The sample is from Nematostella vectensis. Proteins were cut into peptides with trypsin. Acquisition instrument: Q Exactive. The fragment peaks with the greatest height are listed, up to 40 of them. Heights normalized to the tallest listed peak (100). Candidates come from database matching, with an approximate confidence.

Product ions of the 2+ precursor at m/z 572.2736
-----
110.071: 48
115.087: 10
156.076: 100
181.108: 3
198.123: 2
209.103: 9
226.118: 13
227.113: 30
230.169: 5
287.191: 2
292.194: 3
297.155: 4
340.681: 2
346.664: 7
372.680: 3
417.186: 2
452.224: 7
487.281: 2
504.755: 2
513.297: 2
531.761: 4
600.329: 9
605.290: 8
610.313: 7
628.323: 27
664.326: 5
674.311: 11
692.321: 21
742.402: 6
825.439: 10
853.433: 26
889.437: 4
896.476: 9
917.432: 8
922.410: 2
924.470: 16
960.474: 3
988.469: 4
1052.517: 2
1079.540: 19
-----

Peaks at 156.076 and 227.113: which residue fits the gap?
The two peaks differ by 71.037; this matches alanine (A), residue mass 71.037.

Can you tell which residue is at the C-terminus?
Histidine, symbol H.

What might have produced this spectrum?
[TMT6plex]-GM[Oxidation]GNSPQAH - 99%

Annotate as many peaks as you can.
{"156.076": "y1", "227.113": "y2", "452.224": "y4", "287.191": "b1", "605.290": "b4", "692.321": "b5", "917.432": "b7", "988.469": "b8", "209.103": "y2-H2O", "628.323": "b5-CH4SO", "674.311": "b5-H2O", "853.433": "b7-CH4SO", "924.470": "b8-CH4SO", "664.326": "a5", "889.437": "a7", "960.474": "a8", "198.123": "internal PQ-CO", "226.118": "internal PQ", "297.155": "internal PQA", "110.071": "immonium H", "230.169": "tag ion"}

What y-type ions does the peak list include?
y1, y2 and y4.

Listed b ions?
b1, b4, b5, b7 and b8.